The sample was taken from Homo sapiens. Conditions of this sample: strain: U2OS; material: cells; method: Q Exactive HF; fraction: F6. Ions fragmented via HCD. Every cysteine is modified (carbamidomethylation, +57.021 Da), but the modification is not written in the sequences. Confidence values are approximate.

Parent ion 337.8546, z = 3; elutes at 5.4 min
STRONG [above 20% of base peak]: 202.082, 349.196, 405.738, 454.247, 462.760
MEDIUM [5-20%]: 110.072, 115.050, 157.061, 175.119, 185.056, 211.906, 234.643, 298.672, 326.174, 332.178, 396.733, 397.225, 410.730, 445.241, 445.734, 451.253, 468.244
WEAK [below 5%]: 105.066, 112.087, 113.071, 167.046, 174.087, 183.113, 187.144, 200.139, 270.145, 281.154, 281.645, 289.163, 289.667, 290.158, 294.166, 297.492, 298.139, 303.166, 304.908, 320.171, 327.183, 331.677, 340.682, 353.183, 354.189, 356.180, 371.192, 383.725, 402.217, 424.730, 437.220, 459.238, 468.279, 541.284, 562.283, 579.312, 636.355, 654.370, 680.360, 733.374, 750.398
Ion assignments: Imm-H 110.072, Imm-R-NH3 112.087, a2 174.087, y1 175.119, b2-NH3 185.056, b2 202.082, y3++ 234.643, y4-NH3++ 290.158, HR internal 294.166, b3-NH3 298.139, y4++ 298.672, prec-NH3+++ 332.178, y5-NH3++ 340.682, y5++ 349.196, y6-H2O++ 396.733, y6-NH3++ 397.225, y6++ 405.738, y3-NH3 451.253, y7-NH3++ 454.247, y7++ 462.760, y3 468.279, y4-NH3 579.312, y5-NH3 680.360
ID: SNLTQHRR
Estimated confidence: almost certain, 99%
Modified residues: none; Elemental formula: C40H70N18O13; Precursor error: +4.9 ppm; Bond coverage: 6 of 7; Observed mass: 1010.542 Da